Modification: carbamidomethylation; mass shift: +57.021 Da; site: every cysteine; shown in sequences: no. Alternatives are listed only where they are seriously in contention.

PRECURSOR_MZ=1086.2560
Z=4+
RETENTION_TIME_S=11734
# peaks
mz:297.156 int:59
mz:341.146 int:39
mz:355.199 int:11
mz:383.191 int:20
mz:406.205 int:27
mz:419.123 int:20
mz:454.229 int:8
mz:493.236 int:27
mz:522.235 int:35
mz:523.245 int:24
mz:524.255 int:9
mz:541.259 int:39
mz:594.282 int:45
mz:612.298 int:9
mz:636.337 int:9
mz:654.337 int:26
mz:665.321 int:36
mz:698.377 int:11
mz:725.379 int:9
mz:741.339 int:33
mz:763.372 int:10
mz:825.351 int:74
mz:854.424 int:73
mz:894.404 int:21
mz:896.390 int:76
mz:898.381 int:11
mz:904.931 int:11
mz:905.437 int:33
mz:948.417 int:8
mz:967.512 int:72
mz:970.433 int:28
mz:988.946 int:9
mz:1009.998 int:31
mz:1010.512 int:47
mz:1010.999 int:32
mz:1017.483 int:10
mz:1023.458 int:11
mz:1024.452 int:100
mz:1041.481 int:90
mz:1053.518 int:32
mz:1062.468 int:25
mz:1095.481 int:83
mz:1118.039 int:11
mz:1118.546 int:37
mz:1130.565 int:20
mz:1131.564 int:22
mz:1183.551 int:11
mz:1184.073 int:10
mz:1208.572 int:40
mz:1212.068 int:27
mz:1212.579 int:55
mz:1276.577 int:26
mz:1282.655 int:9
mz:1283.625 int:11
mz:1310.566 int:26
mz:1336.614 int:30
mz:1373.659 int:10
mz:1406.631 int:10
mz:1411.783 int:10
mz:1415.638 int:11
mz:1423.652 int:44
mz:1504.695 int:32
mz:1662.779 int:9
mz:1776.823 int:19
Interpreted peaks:
- 698.377: y5
- 904.931: y15^2
- 1009.998: y17^2
- 1053.518: y18^2
- 1118.039: y19^2
- 1183.551: y20^2
- 1212.068: y21^2
- 454.229: b4
- 541.259: b5
- 654.337: b6
- 725.379: b7
- 854.424: b8
- 967.512: b9
- 1130.565: b10
- 523.245: b5-H2O
- 636.337: b6-H2O
- 341.146: internal PQD
- 419.123: internal CEE
- 612.298: internal PQDSIA
- 905.437: y15^2+i
- 1118.546: y19^2+i
- 1131.564: b10+i
- 1212.579: y21^2+i
Peptide: IPQDSIAEIYNQCEEQGMESPLPAEDDNAIREHLCIR with an M+1 precursor - probable, 85%
Mods: only the fixed ones
Backbone bonds with an ion: 14 of 36
Protein: Nuclear pore complex protein Nup107 (NUP107, P57740)
Protein's organism: Homo sapiens
Residues whose order the peaks leave open: I1-D4, N11-Q16, P21-L22, P23-E32, H33-R37
Likely also present: EVSQHFNQAPGDLPAAGGPPSGAMPFYNPAQLAQACATSGSSR, 4+, precursor 1086.26. Ions: y4 406.205, y5 493.236, y6 594.282, y7 665.321, y8 825.351, y9 896.390, b8 970.433, y11 1095.481, b12 1310.566, y13 1336.614, b13 1423.652, b16 1662.779, b18 1776.823

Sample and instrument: Source species: Homo sapiens. Sample conditions: material: cell line; strain: HEYA8. For digestion, trypsin was used. Spectra were acquired by HCD fragmentation.